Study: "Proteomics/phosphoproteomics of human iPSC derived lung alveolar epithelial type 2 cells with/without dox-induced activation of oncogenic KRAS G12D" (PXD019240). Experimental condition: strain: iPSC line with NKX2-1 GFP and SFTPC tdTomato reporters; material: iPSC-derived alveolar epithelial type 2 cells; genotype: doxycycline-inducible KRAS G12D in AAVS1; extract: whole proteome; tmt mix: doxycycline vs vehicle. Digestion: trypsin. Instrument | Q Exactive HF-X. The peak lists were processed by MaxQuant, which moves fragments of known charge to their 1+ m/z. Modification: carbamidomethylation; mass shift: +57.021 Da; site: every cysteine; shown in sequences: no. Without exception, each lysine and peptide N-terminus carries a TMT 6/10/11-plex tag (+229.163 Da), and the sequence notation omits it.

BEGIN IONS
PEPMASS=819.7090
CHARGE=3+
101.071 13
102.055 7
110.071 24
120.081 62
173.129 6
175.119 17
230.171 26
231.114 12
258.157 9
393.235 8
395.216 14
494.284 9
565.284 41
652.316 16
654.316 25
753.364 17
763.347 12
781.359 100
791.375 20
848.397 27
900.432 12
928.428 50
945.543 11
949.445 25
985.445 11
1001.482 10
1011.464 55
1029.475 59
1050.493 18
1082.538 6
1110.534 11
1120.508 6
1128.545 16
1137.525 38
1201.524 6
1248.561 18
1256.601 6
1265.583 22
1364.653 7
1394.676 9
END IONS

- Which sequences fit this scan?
  1) YGDSEFTVQSTTGHCVHM[+15.9949]R | 99%

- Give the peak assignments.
  101.071,Imm-Q
102.055,Imm-E
110.071,Imm-H
120.081,Imm-F
175.119,y(1)+
230.171,intact tag
258.157,y(2)-CH4SO+
393.235,b(1)+
395.216,y(3)-CH4SO+
494.284,y(4)-CH4SO+
565.284,b(3)+
652.316,b(4)+
654.316,y(5)-CH4SO+
753.364,a(5)+
763.347,b(5)-H2O+
781.359,b(5)+
791.375,y(6)-CH4SO+
848.397,y(7)-CH4SO+
900.432,a(6)+
928.428,b(6)+
949.445,y(8)-CH4SO+
1001.482,a(7)+
1011.464,b(7)-H2O+
1029.475,b(7)+
1050.493,y(9)-CH4SO+
1110.534,b(8)-H2O+
1128.545,b(8)+
1137.525,y(10)-CH4SO+
1201.524,y(10)+
1256.601,b(9)+
1265.583,y(11)-CH4SO+
1364.653,y(12)-CH4SO+

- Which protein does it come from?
  Heterogeneous nuclear ribonucleoprotein F (HNRNPF, P52597), residues 276 to 294.

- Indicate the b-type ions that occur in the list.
  b1, b3, b4, b5, b6, b7, b8 and b9.

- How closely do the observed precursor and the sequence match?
  Calc. m/z 819.7090, error 0.0 ppm.

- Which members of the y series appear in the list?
  y1 and y10.